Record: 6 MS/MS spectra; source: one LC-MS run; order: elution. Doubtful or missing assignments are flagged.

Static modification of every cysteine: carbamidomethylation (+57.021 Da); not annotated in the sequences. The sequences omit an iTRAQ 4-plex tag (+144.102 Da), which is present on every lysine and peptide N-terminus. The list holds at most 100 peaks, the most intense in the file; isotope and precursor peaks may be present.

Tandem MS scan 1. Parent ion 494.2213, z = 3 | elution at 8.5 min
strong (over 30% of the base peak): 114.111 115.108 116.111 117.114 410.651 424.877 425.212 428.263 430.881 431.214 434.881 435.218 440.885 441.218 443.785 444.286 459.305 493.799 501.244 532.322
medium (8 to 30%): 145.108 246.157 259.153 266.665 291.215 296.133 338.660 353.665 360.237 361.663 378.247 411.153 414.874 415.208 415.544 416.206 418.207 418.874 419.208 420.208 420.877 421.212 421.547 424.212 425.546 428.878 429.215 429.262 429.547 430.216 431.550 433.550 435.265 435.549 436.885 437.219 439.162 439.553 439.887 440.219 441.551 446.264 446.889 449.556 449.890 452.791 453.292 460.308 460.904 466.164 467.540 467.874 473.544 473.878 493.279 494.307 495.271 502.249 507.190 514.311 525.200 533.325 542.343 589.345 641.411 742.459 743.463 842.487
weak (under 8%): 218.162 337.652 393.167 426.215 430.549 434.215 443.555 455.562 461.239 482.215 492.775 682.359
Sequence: no confident match
Observed mass: 1479.642 Da

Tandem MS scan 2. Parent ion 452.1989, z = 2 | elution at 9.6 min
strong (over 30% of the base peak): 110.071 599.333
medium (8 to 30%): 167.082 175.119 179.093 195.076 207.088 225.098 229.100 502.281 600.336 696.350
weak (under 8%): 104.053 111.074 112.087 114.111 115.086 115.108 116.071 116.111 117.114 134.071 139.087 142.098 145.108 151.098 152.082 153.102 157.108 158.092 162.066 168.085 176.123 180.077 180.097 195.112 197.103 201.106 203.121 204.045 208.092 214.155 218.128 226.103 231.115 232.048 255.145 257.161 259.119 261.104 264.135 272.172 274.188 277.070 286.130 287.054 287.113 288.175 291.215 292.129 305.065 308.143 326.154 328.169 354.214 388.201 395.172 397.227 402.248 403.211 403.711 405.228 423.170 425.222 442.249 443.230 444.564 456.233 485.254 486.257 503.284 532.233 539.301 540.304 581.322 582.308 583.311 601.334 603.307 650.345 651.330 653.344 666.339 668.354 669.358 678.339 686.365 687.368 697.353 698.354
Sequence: no reliable match
Observed mass: 902.383 Da

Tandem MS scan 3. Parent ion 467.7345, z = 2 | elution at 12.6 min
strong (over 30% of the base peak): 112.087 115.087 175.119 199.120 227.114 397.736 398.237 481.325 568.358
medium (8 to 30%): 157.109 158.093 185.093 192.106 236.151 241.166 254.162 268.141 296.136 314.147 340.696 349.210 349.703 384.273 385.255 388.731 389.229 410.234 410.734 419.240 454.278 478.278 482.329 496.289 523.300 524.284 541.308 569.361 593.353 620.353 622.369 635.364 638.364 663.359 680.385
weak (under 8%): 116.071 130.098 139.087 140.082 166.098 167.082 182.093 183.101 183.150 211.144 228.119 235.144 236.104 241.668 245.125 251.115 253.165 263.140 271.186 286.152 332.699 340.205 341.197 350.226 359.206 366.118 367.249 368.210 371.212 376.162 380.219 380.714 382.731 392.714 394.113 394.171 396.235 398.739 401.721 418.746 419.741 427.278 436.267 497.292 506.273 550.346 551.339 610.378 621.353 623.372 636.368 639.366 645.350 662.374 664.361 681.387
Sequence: no reliable match
Observed mass: 933.454 Da

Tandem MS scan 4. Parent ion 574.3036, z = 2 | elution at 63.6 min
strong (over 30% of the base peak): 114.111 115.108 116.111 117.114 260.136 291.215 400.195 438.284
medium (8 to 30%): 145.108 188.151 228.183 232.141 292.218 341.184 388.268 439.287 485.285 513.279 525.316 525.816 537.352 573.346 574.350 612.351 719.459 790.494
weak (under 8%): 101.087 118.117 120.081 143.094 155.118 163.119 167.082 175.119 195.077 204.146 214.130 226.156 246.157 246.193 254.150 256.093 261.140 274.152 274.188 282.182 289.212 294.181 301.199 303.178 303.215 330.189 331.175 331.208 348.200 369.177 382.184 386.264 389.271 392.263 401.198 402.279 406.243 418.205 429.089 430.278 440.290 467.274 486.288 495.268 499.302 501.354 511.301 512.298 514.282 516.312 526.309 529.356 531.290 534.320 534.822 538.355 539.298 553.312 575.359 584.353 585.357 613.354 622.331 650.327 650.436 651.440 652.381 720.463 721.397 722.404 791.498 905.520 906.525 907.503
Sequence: DAS(+79.97)LVFK
Posterior probability: 95%
Other possibilities: none
PTMs: phosphorylation on S3; Backbone bonds with an ion: 6 of 6; Protein's organism: Homo sapiens; Observed mass: 1146.593 Da; Order not fixed by the main ion series: none
Annotation:
ion	m/z
y(1)	291.215
reporter ion	117.114
reporter ion	116.111
y(2)	438.284
reporter ion	115.108
reporter ion	114.111
b(1)	260.136
b(3)-H3PO4	400.195
b(4)-H3PO4	513.279
tag ion	145.108
y(3)	537.352
y(2) 13C	439.287
parent-H3PO4^2+	525.316
a(1)	232.141
y(1) 13C	292.218
b(5)-H3PO4	612.351
parent-H3PO4^2+ 13C	525.816
y(5)-H3PO4	719.459
y(6)-H3PO4	790.494
b(4)-H3PO4 13C	514.282
b(2)	331.175
y(3) 13C	538.355
b(3)-H3PO4 13C	401.198
y(4)	650.436
a(2)	303.178
y(6)-H3PO4 13C	791.498
b(1) 13C	261.140
F immonium	120.081
y(5)-H3PO4 13C	720.463
b(5)-H3PO4 13C	613.354
y(2) 13C2	440.290
reporter ion 13C	118.117
y(4) 13C	651.440
y(1)-NH3	274.188

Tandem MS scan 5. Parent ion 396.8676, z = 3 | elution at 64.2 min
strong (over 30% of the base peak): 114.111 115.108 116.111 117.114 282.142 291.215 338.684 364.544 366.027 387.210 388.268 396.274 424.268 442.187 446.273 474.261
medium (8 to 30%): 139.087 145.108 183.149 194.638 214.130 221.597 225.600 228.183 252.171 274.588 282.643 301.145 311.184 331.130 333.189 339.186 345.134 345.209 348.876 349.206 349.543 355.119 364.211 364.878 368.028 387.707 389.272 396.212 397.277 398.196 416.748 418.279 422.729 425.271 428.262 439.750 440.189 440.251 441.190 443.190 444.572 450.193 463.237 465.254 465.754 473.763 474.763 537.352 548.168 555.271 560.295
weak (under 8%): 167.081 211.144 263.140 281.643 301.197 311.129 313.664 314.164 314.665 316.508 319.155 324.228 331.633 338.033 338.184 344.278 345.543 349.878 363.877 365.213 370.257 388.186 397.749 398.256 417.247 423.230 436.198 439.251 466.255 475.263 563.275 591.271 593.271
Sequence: unidentified
Observed mass: 1187.581 Da

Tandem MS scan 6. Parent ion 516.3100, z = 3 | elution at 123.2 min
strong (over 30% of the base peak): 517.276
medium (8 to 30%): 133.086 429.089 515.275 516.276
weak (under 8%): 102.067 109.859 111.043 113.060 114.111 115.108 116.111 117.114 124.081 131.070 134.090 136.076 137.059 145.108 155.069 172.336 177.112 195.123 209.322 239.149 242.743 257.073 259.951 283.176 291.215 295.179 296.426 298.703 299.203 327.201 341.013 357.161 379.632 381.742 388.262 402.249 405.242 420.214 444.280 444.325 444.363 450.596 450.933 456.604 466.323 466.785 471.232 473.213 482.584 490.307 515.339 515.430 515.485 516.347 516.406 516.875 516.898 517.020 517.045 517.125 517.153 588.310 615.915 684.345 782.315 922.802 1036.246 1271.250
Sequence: unassigned
Observed mass: 1545.908 Da

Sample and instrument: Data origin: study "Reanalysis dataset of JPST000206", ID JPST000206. The sample is from Homo sapiens. Conditions of this sample: strain: HCT116; material: cells; extract: IMAC phosphopeptide enrichment; itraq mix: metastatic clone (116, 117) and non-metastatic parent clone (114, 115). Enzyme used for proteolysis: trypsin. The mass spectrometer was LTQ Orbitrap Velos.